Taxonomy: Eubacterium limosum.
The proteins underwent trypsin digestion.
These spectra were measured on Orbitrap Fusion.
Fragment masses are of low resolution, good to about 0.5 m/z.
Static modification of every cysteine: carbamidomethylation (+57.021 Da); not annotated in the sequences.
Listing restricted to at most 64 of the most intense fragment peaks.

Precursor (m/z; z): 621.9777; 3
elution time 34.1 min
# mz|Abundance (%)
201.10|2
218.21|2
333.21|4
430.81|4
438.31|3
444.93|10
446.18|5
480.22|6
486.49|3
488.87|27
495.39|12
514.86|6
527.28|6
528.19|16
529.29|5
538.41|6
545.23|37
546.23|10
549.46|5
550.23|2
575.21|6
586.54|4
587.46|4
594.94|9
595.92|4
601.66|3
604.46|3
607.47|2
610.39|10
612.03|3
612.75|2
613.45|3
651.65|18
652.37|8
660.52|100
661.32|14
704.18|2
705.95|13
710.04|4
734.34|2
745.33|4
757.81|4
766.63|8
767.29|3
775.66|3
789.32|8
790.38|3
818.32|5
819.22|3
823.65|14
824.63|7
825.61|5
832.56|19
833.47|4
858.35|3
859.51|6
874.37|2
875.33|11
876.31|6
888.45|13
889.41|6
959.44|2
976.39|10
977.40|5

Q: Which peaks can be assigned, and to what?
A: 218.21 y2 +AK, 333.21 y3 +D, 575.21 y5 +EL, 818.32 y7 +NE, 875.33 y8 +G, 438.31 y8++, 976.39 y9 +T, 488.87 y9++, 660.52 y12++ +PFV, 832.56 y15++ +MNV, 545.23 b5, 789.32 b7 +PF, 888.45 b8 +V, 444.93 b8++, 495.39 b9++ +T, 528.19 b5-NH3, 529.29 b5-NH3 iso1, 546.23 b5 iso1, 790.38 b7 iso1, 819.22 y7 iso1, 876.31 y8 iso1, 889.41 b8 iso1, 977.40 y9 iso1

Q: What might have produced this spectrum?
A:
- SLMNVPFVTGNEELDAK 99%